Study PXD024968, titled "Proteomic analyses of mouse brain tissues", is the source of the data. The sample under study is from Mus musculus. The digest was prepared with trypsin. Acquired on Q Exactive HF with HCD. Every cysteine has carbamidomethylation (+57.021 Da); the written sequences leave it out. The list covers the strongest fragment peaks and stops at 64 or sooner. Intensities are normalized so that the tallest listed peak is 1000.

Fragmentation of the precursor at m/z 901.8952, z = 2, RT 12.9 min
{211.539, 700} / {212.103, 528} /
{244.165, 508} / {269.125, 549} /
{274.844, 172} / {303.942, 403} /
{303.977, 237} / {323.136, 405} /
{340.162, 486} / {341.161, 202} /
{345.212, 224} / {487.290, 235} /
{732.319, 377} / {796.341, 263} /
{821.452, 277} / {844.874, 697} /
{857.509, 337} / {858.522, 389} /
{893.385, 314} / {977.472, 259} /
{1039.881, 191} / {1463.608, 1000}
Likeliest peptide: NPGAPNCDKTGCGETPK - 90%
Modified residues: only the fixed ones
Chemical formula: C71H115N23O28S2
Theoretical neutral mass: 1801.7723 Da
Precursor mass error: +1.9 ppm
Intensity explained: 64%
Measured neutral mass: 1801.776 Da
Peaks accounted for: 1463.608 is y13+, 844.874 is y16++, 269.125 is b3+, 212.103 is b2+, 244.165 is y2+, 340.162 is b4+, 323.136 is b4-NH3+, 732.319 is y13++, 893.385 is prec-NH3++, 796.341 is y15++, 977.472 is y9+, 345.212 is y3+